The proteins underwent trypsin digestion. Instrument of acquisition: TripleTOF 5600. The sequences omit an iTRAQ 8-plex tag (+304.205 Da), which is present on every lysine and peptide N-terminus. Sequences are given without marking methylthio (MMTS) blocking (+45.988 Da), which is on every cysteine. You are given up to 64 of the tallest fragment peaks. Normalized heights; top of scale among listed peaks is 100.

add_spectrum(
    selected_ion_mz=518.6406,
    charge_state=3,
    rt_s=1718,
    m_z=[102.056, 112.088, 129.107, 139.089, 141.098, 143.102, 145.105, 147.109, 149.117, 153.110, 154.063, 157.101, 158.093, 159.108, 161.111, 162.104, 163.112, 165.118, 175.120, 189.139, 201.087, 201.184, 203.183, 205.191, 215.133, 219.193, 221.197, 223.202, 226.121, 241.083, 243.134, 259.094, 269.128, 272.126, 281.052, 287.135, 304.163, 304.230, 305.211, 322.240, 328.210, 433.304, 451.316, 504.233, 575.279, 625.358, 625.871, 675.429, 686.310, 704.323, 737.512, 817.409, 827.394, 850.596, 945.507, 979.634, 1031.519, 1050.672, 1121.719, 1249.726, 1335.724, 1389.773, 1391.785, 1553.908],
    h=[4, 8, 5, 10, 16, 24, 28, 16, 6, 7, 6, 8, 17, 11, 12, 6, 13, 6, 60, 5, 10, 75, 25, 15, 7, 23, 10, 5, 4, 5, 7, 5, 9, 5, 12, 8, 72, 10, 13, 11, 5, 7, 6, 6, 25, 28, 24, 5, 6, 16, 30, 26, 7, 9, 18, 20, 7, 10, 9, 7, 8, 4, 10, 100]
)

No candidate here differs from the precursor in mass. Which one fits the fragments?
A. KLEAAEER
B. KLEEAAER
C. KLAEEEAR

The peptide is KLEAAEER (A). The matched b and y ions number 12 for A, 9 for B and 7 for C.

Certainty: very strong, 99%
Peak identities:
ion	m/z
imm E	102.06
imm R-NH3	112.09
y1-NH3	158.09
y1	175.12
internal EAA	272.13
y2-NH3	287.14
y2	304.16
tag ion	305.21
y4	504.23
y5	575.28
b6^2	625.87
y6-H2O	686.31
y6	704.32
b1	737.51
y7	817.41
b2	850.60
b3	979.63
b4	1050.67
b5	1121.72
prec	1553.91